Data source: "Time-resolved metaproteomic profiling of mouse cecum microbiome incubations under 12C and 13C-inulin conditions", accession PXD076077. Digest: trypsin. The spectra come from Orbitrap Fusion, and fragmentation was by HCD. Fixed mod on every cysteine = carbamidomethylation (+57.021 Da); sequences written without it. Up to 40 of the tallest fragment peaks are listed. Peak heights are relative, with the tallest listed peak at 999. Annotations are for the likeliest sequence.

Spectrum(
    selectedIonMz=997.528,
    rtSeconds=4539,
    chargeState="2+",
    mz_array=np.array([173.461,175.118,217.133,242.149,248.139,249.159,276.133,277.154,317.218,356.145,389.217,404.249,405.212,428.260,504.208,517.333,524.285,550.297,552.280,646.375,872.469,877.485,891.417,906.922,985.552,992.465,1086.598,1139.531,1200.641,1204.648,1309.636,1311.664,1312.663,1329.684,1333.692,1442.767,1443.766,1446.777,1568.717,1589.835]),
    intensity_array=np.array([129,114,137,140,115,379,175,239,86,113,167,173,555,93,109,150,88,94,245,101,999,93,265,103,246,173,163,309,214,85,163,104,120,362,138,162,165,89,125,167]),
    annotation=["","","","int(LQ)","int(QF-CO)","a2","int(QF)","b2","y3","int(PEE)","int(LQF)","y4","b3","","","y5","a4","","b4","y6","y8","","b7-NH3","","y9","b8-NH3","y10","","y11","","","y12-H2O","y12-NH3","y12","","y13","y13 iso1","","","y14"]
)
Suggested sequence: YLQFIENTLPEELSGIK
Confidence in the match: almost certain
Formula: C92H144N20O29; Calculated monoisotopic mass: 1993.0408 Da; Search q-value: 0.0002; Precursor neutral mass: 1993.041 Da